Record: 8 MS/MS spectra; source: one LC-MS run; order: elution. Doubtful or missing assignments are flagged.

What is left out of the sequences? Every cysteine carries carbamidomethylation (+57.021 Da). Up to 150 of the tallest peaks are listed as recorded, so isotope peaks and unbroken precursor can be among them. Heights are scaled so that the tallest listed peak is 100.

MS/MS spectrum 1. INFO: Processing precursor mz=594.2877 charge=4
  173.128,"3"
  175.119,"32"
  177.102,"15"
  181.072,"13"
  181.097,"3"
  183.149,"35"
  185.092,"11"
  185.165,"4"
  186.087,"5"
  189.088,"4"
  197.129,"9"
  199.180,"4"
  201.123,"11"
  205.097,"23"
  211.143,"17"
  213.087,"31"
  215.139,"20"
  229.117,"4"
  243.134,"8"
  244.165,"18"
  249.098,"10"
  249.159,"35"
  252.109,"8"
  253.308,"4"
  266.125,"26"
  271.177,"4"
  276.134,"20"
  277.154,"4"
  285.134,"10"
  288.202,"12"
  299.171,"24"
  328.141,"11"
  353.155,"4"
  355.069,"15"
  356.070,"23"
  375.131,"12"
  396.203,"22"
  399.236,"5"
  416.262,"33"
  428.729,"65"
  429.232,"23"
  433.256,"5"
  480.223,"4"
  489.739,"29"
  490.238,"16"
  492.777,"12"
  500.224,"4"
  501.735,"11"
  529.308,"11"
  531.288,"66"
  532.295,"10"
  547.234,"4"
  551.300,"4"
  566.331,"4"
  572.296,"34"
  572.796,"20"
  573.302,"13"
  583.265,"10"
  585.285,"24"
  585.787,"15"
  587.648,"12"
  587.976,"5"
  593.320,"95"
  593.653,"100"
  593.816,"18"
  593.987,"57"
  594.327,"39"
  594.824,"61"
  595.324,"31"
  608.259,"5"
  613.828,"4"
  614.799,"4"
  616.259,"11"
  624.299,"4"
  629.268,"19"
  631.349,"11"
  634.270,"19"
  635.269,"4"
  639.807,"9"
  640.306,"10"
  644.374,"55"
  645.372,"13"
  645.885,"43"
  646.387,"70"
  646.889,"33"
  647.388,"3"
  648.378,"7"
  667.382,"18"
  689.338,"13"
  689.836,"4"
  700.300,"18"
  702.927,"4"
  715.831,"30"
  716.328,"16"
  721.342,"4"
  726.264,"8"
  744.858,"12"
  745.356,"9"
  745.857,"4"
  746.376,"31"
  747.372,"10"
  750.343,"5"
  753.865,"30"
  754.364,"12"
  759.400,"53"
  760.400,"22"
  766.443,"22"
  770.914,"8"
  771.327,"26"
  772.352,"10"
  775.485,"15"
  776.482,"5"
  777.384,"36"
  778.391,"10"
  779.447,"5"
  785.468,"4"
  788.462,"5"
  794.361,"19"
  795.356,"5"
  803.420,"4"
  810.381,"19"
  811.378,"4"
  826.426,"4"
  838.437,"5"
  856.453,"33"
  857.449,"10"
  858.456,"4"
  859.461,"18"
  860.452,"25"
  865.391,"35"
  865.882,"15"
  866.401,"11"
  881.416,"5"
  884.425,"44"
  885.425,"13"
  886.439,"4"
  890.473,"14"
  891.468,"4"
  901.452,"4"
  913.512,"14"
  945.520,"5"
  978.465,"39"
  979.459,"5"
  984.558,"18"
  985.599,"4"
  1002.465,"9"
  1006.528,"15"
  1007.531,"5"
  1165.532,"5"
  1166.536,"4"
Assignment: HQSFEAAIKESSDSPDLDQLR via the M+1 peak - 0.99
PTMs: none; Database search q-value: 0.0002
Annotated peaks:
  175.119 y(1) +R
  288.202 y(2) +L
  416.262 y(3) +Q
  531.288 y(4) +D
  644.374 y(5) +L
  759.400 y(6) +D
  856.453 y(7) +P
  428.729 y(7)²⁺
  266.125 b(2) +HQ
  353.155 b(3) +S
  500.224 b(4) +F
  629.268 b(5) +E
  700.300 b(6) +A
  884.425 b(8) +AI
  614.799 b(11)²⁺ +KES
  715.831 b(13)²⁺ +SD
  865.391 b(16)²⁺ +SPD
  271.177 y(2)-NH3
  399.236 y(3)-NH3
  838.437 y(7)-H2O
  249.098 b(2)-NH3
  750.343 b(14)-H2O²⁺
  429.232 y(7)²⁺ M+1
  532.295 y(4) M+1
  645.372 y(5) M+1
  716.328 b(13)²⁺ M+1
  760.400 y(6) M+1
  857.449 y(7) M+1
  858.456 y(7) M+2
  885.425 b(8) M+1

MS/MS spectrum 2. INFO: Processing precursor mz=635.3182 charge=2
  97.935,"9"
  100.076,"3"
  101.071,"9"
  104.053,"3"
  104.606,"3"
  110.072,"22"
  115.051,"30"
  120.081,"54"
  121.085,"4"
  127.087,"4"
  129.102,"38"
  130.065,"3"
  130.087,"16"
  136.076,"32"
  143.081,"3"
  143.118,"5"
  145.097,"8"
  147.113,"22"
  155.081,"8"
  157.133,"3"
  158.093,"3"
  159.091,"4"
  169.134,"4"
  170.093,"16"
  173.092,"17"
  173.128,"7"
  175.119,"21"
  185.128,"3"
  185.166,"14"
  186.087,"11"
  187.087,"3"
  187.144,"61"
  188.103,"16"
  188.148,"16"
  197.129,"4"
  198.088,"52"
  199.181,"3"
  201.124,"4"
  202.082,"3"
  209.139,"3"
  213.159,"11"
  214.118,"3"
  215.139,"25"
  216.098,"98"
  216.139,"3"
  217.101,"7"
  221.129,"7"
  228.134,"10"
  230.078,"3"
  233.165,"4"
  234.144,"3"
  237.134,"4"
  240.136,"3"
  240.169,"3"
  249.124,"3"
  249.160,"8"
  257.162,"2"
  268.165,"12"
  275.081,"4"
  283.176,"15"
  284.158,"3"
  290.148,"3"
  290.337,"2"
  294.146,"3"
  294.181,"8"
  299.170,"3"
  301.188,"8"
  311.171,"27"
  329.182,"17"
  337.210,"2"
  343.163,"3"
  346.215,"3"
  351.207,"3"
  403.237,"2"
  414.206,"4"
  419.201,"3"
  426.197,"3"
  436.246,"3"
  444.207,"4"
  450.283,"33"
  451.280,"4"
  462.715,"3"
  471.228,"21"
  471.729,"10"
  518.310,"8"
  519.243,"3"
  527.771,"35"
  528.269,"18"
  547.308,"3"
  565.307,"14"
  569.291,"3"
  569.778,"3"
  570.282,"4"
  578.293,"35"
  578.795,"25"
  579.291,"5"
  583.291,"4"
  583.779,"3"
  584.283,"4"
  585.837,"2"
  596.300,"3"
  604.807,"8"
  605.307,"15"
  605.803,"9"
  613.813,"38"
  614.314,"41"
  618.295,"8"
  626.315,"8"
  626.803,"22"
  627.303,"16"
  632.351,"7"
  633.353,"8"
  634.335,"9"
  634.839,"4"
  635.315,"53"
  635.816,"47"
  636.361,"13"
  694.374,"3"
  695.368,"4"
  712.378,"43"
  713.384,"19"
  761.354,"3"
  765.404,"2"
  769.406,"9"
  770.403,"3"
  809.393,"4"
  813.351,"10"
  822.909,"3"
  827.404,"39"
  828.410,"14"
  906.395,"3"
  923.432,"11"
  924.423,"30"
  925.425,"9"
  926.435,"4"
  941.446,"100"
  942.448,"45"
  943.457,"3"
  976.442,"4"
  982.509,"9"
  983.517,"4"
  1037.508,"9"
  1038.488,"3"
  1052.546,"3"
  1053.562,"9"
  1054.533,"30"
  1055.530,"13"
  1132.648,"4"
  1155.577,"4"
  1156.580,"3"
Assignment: (+43.01)-ATLNDFDRFK - 0.85
PTMs: carbamylation on the N-terminus; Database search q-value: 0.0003
Annotated peaks:
  147.113 y(1) +K
  294.181 y(2) +F
  450.283 y(3) +R
  565.307 y(4) +D
  712.378 y(5) +F
  827.404 y(6) +D
  414.206 y(6)²⁺
  941.446 y(7) +N
  471.228 y(7)²⁺
  1054.533 y(8) +L
  527.771 y(8)²⁺
  1155.577 y(9) +T
  578.293 y(9)²⁺
  115.051 b(1) +(+43.01)-A
  216.098 b(2) +T
  329.182 b(3) +L
  976.442 b(8)
  129.102 y(1)-H2O
  130.087 y(1)-NH3
  694.374 y(5)-H2O
  809.393 y(6)-H2O
  923.432 y(7)-H2O
  924.423 y(7)-NH3
  462.715 y(7)-NH3²⁺
  1037.508 y(8)-NH3
  569.291 y(9)-H2O²⁺
  569.778 y(9)-NH3²⁺
  198.088 b(2)-H2O
  311.171 b(3)-H2O
  426.197 b(4)-NH3
  188.103 a(2)
  301.188 a(3)
  626.315 precursor-H2O²⁺
  626.803 precursor-NH3²⁺
  635.315 precursor²⁺
  187.144 int TL-CO
  197.129 int TL-H2O
  202.082 int ND-CO
  215.139 int TL
  228.134 int LN
  230.078 int ND
  343.163 int LND
  419.201 int FDR
  444.207 int TLND
  120.081 imm. F
  121.085 imm. F M+1
  188.148 int TL-CO M+1
  217.101 b(2) M+1
  471.729 y(7)²⁺ M+1
  528.269 y(8)²⁺ M+1
  570.282 y(9)-NH3²⁺ M+1
  578.795 y(9)²⁺ M+1
  579.291 y(9)²⁺ M+2
  627.303 precursor-NH3²⁺ M+1
  635.816 precursor²⁺ M+1
  713.384 y(5) M+1
  828.410 y(6) M+1
  925.425 y(7)-NH3 M+1
  926.435 y(7)-NH3 M+2
  942.448 y(7) M+1
  943.457 y(7) M+2
  1055.530 y(8) M+1
  1156.580 y(9) M+1

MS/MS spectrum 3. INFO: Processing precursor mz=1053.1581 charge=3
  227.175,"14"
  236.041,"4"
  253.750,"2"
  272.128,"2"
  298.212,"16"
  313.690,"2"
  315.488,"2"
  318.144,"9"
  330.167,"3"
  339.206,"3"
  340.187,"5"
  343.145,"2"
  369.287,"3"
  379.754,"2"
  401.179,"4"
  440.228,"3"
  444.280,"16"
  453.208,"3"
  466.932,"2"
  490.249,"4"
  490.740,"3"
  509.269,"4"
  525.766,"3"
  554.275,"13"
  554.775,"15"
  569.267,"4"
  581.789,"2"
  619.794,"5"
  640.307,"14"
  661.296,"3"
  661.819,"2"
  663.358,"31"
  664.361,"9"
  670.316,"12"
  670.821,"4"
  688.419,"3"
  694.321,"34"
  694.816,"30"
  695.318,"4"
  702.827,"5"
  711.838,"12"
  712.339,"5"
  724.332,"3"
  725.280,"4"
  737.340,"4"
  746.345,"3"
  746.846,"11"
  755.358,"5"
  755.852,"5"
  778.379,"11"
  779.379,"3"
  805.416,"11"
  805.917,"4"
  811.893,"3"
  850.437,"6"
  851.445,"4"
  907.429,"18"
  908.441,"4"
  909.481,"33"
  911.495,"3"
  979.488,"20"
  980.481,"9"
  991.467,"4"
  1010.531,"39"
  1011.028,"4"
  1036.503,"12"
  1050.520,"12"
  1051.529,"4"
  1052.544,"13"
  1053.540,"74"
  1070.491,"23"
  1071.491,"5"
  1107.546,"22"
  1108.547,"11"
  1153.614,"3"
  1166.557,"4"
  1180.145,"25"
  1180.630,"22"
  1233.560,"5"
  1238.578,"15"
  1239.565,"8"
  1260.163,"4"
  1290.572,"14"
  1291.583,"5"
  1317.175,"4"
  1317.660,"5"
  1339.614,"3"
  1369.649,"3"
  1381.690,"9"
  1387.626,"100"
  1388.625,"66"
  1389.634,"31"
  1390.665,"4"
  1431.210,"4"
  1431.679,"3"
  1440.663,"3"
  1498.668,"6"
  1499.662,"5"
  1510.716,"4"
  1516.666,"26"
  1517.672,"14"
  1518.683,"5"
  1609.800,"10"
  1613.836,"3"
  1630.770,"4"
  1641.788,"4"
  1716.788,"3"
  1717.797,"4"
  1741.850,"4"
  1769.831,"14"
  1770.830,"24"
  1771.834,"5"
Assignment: ARPDEAPLEAGMTTSIEPGYYEDGNFGIR via the M+1 peak - 0.99
PTMs: none; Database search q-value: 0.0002
Annotated peaks:
  663.358 y(6)
  778.379 y(7) +D
  907.429 y(8) +E
  1070.491 y(9) +Y
  1233.560 y(10) +Y
  1290.572 y(11) +G
  1387.626 y(12) +P
  694.321 y(12)²⁺
  1516.666 y(13) +E
  1716.788 y(15) +SI
  440.228 b(4)
  569.267 b(5) +E
  640.307 b(6) +A
  850.437 b(8) +PL
  979.488 b(9) +E
  490.249 b(9)²⁺
  1050.520 b(10) +A
  525.766 b(10)²⁺
  1107.546 b(11) +G
  554.275 b(11)²⁺
  1238.578 b(12) +M
  619.794 b(12)²⁺
  1339.614 b(13) +T
  670.316 b(13)²⁺
  1440.663 b(14) +T
  1769.831 b(17) +SIE
  1498.668 y(13)-H2O
  711.838 b(14)-H2O²⁺
  755.358 b(15)-H2O²⁺
  811.893 b(16)-H2O²⁺
  1741.850 a(17)
  318.144 int PGY
  330.167 int SIE
  340.187 int PLE
  725.280 int PGYYED
  554.775 b(11)²⁺ M+1
  664.361 y(6) M+1
  670.821 b(13)²⁺ M+1
  694.816 y(12)²⁺ M+1
  695.318 y(12)²⁺ M+2
  712.339 b(14)-H2O²⁺ M+1
  779.379 y(7) M+1
  851.445 b(8) M+1
  1051.529 b(10) M+1
  1071.491 y(9) M+1
  1108.547 b(11) M+1
  1291.583 y(11) M+1
  1388.625 y(12) M+1
  1389.634 y(12) M+2
  1499.662 y(13)-H2O M+1
  1517.672 y(13) M+1
  1518.683 y(13) M+2
  1717.797 y(15) M+1
  1770.830 b(17) M+1
  1771.834 b(17) M+2

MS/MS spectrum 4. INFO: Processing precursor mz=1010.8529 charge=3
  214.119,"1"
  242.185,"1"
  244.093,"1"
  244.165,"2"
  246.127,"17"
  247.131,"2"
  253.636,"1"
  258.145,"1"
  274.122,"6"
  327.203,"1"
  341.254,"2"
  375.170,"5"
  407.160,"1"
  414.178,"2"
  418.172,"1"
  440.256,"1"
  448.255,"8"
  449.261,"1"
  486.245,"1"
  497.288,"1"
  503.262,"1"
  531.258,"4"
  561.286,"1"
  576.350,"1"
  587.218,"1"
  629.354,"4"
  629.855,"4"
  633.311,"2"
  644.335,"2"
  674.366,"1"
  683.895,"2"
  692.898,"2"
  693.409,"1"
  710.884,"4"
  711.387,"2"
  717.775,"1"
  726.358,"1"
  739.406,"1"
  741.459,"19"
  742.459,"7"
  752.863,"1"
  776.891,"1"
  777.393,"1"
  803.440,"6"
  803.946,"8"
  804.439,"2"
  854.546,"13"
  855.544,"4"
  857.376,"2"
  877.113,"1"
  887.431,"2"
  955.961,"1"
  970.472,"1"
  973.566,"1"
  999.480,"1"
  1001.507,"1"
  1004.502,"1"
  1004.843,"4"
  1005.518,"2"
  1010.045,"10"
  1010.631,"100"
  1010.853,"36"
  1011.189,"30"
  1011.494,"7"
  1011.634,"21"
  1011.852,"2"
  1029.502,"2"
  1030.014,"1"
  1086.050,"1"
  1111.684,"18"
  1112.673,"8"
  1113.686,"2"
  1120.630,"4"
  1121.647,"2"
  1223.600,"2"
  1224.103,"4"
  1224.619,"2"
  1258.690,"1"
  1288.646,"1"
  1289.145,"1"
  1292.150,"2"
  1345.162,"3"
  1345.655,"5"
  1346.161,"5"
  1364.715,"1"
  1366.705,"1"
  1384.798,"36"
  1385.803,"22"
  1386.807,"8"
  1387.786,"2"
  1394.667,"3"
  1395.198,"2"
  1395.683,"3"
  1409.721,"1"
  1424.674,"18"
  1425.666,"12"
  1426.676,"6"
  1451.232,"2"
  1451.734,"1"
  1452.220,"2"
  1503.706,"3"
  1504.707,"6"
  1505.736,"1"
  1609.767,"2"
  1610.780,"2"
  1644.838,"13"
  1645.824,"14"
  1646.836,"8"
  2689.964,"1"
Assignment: KLVNEYLLFHYGKPEEVLMYDFGPK via the M+1 peak - 0.99
PTMs: none; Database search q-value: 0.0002
Annotated peaks:
  244.165 y(2) +PK
  448.255 y(4) +FG
  726.358 y(6) +YD
  857.376 y(7) +M
  970.472 y(8) +L
  1424.674 y(12)
  776.891 y(13)²⁺ +K
  1609.767 y(14) +G
  1223.600 y(20)²⁺
  1345.162 y(22)²⁺ +NE
  1394.667 y(23)²⁺ +V
  1451.232 y(24)²⁺ +L
  242.185 b(2) +KL
  341.254 b(3) +V
  973.566 b(8)
  1120.630 b(9) +F
  629.354 b(10)²⁺ +H
  710.884 b(11)²⁺ +Y
  739.406 b(12)²⁺ +G
  803.440 b(13)²⁺ +K
  1004.502 precursor-H2O³⁺
  1004.843 precursor-NH3³⁺
  327.203 int LVN
  486.245 int HYGK
  449.261 y(4) M+1
  629.855 b(10)²⁺ M+1
  711.387 b(11)²⁺ M+1
  777.393 y(13)²⁺ M+1
  803.946 b(13)²⁺ M+1
  1224.103 y(20)²⁺ M+1
  1345.655 y(22)²⁺ M+1
  1346.161 y(22)²⁺ M+2
  1425.666 y(12) M+1
  1426.676 y(12) M+2
  1451.734 y(24)²⁺ M+1
  1610.780 y(14) M+1

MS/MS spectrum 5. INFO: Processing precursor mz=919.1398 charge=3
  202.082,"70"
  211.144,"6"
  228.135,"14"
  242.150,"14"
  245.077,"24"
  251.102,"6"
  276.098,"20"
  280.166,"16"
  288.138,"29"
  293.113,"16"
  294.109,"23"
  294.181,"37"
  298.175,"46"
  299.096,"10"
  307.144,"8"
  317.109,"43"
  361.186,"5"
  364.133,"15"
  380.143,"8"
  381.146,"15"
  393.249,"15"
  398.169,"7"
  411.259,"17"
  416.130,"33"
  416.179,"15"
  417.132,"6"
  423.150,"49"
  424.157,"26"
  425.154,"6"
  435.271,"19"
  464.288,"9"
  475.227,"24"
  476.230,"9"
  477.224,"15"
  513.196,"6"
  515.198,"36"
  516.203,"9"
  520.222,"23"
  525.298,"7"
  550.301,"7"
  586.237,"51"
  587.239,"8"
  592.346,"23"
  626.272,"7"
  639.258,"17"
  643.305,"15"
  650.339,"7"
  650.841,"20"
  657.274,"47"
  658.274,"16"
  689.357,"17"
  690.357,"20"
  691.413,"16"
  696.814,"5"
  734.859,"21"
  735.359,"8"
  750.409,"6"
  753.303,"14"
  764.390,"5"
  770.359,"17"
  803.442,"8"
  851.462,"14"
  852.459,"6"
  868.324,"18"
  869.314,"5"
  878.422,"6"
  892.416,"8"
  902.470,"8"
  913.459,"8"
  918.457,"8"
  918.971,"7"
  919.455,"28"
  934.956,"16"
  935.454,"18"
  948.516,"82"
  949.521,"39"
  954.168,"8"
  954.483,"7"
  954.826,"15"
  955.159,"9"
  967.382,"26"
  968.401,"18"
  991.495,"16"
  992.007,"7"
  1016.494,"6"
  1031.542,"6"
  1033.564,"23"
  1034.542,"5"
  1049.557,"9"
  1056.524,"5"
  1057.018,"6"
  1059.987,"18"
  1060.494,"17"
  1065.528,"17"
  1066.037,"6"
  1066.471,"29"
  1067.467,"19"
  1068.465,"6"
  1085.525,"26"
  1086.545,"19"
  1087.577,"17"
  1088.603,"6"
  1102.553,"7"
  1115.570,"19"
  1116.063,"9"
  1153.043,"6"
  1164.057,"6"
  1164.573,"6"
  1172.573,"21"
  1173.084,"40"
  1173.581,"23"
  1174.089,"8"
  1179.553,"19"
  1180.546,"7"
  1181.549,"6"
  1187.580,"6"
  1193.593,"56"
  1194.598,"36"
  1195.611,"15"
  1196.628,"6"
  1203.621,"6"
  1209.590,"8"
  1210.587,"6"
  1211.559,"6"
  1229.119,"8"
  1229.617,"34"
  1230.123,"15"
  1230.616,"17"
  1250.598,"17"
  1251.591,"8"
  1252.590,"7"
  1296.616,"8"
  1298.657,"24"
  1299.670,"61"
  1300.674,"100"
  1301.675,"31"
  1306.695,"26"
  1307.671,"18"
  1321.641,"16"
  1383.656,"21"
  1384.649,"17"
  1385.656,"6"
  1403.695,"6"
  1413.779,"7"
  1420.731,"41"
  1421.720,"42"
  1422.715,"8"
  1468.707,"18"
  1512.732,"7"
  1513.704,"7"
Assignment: SPLLNTFILDKESSCTPTSIDFLR via the M+1 peak - 0.99
PTMs: only the fixed ones; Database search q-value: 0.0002
Annotated peaks:
  435.271 y(3) +FLR
  550.301 y(4) +D
  750.409 y(6) +SI
  851.462 y(7) +T
  948.516 y(8) +P
  1049.557 y(9) +T
  1209.590 y(10) +C
  1296.616 y(11) +S
  1383.656 y(12) +S
  934.956 y(16)²⁺
  991.495 y(17)²⁺ +I
  1172.573 y(20)²⁺ +NTF
  1229.119 y(21)²⁺ +L
  298.175 b(3) +SPL
  411.259 b(4) +L
  525.298 b(5) +N
  1031.542 y(9)-H2O
  1056.524 y(18)-NH3²⁺
  1164.057 y(20)-NH3²⁺
  280.166 b(3)-H2O
  393.249 b(4)-H2O
  852.459 y(7) M+1
  935.454 y(16)²⁺ M+1
  949.521 y(8) M+1
  1057.018 y(18)-NH3²⁺ M+1
  1173.084 y(20)²⁺ M+1
  1173.581 y(20)²⁺ M+2
  1174.089 y(20)²⁺ M+3
  1210.587 y(10) M+1
  1229.617 y(21)²⁺ M+1
  1230.123 y(21)²⁺ M+2
  1230.616 y(21)²⁺ M+3
  1384.649 y(12) M+1
  1385.656 y(12) M+2

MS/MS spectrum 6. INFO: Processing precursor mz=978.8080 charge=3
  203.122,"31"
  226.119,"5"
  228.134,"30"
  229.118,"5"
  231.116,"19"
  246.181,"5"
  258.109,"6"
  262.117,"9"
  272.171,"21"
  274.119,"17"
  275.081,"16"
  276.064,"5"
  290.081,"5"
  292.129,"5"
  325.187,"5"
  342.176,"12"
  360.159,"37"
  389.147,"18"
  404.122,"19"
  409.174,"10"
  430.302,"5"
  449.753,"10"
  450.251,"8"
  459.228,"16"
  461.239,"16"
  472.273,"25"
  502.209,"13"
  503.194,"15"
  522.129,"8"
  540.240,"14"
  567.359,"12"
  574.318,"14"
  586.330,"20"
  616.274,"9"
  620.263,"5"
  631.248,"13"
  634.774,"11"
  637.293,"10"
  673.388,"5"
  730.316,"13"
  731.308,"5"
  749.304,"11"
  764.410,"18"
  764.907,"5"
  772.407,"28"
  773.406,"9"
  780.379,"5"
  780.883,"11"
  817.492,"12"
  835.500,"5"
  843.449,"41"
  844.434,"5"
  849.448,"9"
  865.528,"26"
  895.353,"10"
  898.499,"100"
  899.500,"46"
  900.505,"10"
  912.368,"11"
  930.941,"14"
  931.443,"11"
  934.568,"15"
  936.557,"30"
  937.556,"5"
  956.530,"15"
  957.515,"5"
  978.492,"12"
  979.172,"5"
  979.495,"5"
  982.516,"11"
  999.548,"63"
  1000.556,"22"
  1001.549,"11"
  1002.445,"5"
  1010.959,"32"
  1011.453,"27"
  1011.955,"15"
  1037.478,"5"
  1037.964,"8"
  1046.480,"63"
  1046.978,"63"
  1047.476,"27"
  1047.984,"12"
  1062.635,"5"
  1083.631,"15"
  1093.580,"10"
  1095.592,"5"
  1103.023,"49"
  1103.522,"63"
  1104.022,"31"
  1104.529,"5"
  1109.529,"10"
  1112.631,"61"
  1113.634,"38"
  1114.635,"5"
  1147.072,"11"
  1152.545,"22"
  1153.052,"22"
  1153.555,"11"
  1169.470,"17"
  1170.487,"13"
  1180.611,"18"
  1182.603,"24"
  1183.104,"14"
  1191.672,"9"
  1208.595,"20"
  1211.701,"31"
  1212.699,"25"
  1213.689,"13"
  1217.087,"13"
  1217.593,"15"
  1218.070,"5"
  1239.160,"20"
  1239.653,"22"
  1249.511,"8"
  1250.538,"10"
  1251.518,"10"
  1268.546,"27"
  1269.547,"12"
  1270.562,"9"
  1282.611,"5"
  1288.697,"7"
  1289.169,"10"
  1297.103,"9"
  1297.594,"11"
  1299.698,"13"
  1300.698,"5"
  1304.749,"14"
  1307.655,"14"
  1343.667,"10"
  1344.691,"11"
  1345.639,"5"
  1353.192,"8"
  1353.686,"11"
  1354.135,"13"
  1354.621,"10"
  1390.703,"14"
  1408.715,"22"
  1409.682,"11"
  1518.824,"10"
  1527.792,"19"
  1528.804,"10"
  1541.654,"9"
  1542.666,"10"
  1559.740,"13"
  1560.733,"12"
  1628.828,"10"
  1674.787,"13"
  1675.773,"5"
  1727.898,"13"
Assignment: FNTQEEYEQVFGSYVITPQVLNEAK via the M+1 peak - 0.99
PTMs: none; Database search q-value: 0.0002
Annotated peaks:
  461.239 y(4)
  574.318 y(5) +L
  673.388 y(6) +V
  898.499 y(8) +PQ
  449.753 y(8)²⁺
  999.548 y(9) +T
  1112.631 y(10) +I
  1211.701 y(11) +V
  1518.824 y(14) +GSY
  262.117 b(2) +FN
  620.263 b(5) +TQE
  749.304 b(6) +E
  912.368 b(7) +Y
  1169.470 b(9) +EQ
  1268.546 b(10) +V
  982.516 y(9)-NH3
  1095.592 y(10)-NH3
  731.308 b(6)-H2O
  895.353 b(7)-NH3
  1250.538 b(10)-H2O
  1251.518 b(10)-NH3
  1541.654 b(13)-H2O
  1542.666 b(13)-NH3
  274.119 int FGS-H2O
  292.129 int FGS
  325.187 int PQV
  450.251 y(8)²⁺ M+1
  899.500 y(8) M+1
  900.505 y(8) M+2
  1000.556 y(9) M+1
  1113.634 y(10) M+1
  1114.635 y(10) M+2
  1212.699 y(11) M+1
  1269.547 b(10) M+1

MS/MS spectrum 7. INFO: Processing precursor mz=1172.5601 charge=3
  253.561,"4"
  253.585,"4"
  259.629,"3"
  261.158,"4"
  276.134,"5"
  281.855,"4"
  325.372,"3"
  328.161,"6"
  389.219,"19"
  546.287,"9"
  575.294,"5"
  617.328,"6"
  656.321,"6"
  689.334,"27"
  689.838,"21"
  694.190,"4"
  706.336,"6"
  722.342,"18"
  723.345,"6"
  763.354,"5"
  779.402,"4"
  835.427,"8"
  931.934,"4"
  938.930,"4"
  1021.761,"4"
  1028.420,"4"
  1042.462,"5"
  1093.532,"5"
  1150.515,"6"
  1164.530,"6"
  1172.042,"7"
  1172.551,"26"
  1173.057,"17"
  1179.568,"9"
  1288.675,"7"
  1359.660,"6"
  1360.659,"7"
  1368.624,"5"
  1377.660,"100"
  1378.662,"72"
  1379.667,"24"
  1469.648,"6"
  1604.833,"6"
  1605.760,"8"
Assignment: LFQWMGPM(+15.99)GSDCGIVNVNIPTSGAEIGGAFGGEK via the M+3 peak - 0.65; else LFQWMGPM(+15.99)GSDCGIVNVN(+0.98)IPTSGAEIGGAFGGEK via the M+2 peak - 0.15
Annotated peaks, assuming the first:
  722.342 y(8)
  835.427 y(9) +I
  1179.568 y(13)
  1377.660 y(15) +PT
  689.334 y(15)²⁺
  1469.648 y(30)²⁺
  261.158 b(2) +LF
  389.219 b(3) +Q
  575.294 b(4) +W
  706.336 b(5) +M
  763.354 b(6) +G
  1359.660 y(15)-H2O
  276.134 int FQ
  328.161 int NVN
  689.838 y(15)²⁺ M+1
  723.345 y(8) M+1
  1360.659 y(15)-H2O M+1
  1378.662 y(15) M+1
  1379.667 y(15) M+2

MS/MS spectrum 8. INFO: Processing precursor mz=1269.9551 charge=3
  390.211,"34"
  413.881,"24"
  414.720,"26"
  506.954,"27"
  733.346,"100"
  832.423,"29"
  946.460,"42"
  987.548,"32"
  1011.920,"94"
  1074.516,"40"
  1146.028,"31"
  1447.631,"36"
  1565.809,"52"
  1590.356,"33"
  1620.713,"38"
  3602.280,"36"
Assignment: TLPYLVSNVIELLDVDPQDYAEEDGANVDLDSQR via the M+2 peak - 0.50; else TLPYLVSNVIELLDVDPQ(+0.98)DYAEEDGANVDLDSQR via the M+1 peak - 0.10
Annotated peaks, assuming the first:
  390.211 y(3) +SQR
  733.346 y(6) +DLD
  832.423 y(7) +V
  946.460 y(8) +N
  1074.516 y(10) +GA
  1447.631 y(13) +EED
  987.548 b(9)

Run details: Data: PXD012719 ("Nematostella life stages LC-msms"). The sample comes from Nematostella vectensis. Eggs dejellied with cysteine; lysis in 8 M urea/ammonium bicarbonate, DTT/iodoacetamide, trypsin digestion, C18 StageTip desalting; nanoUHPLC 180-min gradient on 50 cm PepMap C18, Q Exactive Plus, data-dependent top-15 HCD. The digestion used trypsin. Which fragmentation method? HCD.